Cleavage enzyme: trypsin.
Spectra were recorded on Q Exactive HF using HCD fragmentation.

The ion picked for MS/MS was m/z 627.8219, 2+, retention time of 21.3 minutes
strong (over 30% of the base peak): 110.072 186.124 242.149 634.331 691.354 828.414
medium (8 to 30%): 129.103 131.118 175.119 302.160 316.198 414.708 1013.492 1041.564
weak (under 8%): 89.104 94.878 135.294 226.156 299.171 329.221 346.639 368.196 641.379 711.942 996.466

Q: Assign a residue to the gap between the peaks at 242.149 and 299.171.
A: Observed difference: 57.022. Matching residue: glycine (G). Residue mass: 57.021.

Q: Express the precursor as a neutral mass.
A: Neutral mass = 2 × (m/z − 1.00728) = 1253.629 Da.

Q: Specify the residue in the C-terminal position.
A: R, that is, arginine.

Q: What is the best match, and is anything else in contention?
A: LQGQHGPFQSR (near certain, 99%)

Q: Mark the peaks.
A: 110.072 -> imm H, 175.119 -> y1, 242.149 -> b2, 299.171 -> b3, 414.708 -> y7++, 634.331 -> y5, 691.354 -> y6, 828.414 -> y7, 996.466 -> y9-NH3, 1013.492 -> y9

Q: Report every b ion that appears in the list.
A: b2 and b3.